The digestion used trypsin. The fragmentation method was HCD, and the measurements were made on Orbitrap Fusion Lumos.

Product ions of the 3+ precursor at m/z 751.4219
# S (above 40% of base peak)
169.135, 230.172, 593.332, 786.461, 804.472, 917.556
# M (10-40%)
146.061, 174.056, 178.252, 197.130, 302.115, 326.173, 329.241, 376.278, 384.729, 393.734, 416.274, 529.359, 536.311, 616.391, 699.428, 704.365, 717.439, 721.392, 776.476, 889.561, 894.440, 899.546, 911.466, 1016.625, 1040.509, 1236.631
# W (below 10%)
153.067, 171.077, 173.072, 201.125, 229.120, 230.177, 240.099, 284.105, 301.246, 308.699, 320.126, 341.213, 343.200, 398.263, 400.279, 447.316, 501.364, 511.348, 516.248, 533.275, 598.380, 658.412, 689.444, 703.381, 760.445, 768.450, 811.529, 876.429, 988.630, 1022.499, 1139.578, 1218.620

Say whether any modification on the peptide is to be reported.
Yes, a TMT 6/10/11-plex tag on the N-terminus, oxidation to kynurenine on W12, carbamidomethylation on C15 and a TMT 6/10/11-plex tag on K16.

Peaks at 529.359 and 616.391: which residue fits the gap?
The gap amounts to 87.032; the matching residue is serine (S) at residue mass 87.032.

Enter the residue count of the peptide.
Residues: 16.

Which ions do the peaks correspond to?
376.278 -> y1; 536.311 -> y2; 593.332 -> y3; 721.392 -> y4; 911.466 -> y5; 1040.509 -> y6; 1139.578 -> y7; 1236.631 -> y8; 329.241 -> b1; 416.274 -> b2; 529.359 -> b3; 616.391 -> b4; 717.439 -> b5; 804.472 -> b6; 917.556 -> b7; 1016.625 -> b8; 703.381 -> y4-H2O; 704.365 -> y4-NH3; 894.440 -> y5-NH3; 1022.499 -> y6-H2O; 1218.620 -> y8-H2O; 398.263 -> b2-H2O; 511.348 -> b3-H2O; 598.380 -> b4-H2O; 699.428 -> b5-H2O; 786.461 -> b6-H2O; 899.546 -> b7-H2O; 301.246 -> a1; 501.364 -> a3; 689.444 -> a5; 776.476 -> a6; 889.561 -> a7; 988.630 -> a8; 169.135 -> VP-CO internal; 197.130 -> VP internal; 201.125 -> SI internal; 229.120 -> VE internal; 302.115 -> EW[+3.9949]-H2O internal; 320.126 -> EW[+3.9949] internal; 326.173 -> PVE internal; 516.248 -> PVEW[+3.9949] internal; 230.172 -> tag ion

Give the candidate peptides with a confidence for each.
1) [+229.1629]-VSISTSLVPVEW[+3.9949]QGC[+57.0215]K[+229.1629] | 0.90

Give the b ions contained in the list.
b1, b2, b3, b4, b5, b6, b7 and b8.

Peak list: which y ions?
y1, y2, y3, y4, y5, y6, y7 and y8.

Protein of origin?
Elongation factor G (Dhaf_2972, B8FYS2), residues 60 to 75.

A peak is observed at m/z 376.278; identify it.
mz=376.278; ion=y1; description=the last residue (K), charge 1+